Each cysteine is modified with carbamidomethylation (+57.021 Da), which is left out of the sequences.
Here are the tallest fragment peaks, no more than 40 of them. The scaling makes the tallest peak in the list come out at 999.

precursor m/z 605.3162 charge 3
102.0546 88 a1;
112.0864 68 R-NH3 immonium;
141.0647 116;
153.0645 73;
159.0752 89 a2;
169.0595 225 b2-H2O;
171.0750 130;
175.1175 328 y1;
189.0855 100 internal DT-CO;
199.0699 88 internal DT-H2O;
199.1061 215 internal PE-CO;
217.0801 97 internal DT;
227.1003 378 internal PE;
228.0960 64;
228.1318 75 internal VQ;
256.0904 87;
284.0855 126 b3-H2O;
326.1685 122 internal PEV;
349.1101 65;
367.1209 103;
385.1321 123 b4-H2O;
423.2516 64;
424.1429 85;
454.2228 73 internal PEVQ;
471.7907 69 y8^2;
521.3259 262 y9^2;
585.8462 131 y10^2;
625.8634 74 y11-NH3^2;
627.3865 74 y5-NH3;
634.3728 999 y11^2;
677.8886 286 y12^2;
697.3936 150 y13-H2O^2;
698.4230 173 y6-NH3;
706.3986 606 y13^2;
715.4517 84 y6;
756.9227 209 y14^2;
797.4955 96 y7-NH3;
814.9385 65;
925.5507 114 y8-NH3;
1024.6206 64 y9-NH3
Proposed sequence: EGDTGSPEVQVALLSRR
P(correct): 99%
Molecular formula: C75H128N24O28; Calculated mass: 1812.9330 Da; Intensity explained: 87%; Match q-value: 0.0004; Precursor neutral mass: 1812.927 Da; Stretches of unproven order: E1-D3, Q10-V11, A12-R16

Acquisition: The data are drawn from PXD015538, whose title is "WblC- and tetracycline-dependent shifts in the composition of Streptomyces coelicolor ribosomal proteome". Source species: Streptomyces coelicolor A3(2). Conditions of this sample: strain: A3(2); material: 70S ribosome fraction; genotype: wblC deletion mutant; treatment: tetracycline; dose: 0.25 µg/ml; time: 2 h. Proteins were cut into peptides with trypsin. Spectra were recorded on Q Exactive using HCD fragmentation.